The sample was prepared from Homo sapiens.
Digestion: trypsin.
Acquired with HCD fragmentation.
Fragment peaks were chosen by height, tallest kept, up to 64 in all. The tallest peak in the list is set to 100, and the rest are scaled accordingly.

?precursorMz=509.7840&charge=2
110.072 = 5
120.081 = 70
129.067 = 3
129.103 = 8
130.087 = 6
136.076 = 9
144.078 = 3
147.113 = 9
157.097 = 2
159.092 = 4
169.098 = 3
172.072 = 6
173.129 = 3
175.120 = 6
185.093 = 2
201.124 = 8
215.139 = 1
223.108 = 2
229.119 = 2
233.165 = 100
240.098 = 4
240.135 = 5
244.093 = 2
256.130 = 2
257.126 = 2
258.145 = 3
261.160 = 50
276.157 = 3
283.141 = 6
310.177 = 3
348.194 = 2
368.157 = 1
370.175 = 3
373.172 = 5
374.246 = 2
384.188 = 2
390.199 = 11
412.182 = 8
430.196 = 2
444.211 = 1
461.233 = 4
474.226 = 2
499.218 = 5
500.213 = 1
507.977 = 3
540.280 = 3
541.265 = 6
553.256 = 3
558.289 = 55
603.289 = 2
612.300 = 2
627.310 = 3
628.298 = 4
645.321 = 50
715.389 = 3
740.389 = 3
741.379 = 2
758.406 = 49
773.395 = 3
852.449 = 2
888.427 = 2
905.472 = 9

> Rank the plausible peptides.
LFISPANEK
Estimated probability: 0.99

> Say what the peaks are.
233.17 a2, 120.08 imm(F), 558.29 y5, 645.32 y6, 261.16 b2, 758.41 y7, 390.20 y3, 905.47 y8, 147.11 y1, 129.10 y1-H2O, 201.12 internal IS, 412.18 internal PANE, 283.14 internal PAN, 541.27 y5-NH3, 130.09 y1-NH3, 373.17 y3-NH3, 628.30 y6-NH3, 461.23 y4, 173.13 internal IS-CO, 627.31 y6-H2O, 258.15 y2-H2O, 370.18 internal SPAN, 740.39 y7-H2O, 540.28 y5-H2O, 169.10 internal PA, 276.16 y2, 348.19 internal FIS, 244.09 internal NE, 185.09 internal SP, 157.10 internal SP-CO, 374.25 b3, 256.13 internal SPA, 741.38 y7-NH3, 444.21 y4-NH3

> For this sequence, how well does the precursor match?
The calculated m/z is 509.7820, so the error is +3.9 ppm.

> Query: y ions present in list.
y1, y2, y3, y4, y5, y6, y7 and y8.

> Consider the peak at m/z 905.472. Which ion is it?
You are looking at y8 at m/z 905.472, which corresponds to the last 8 residues (FISPANEK), charge 1+.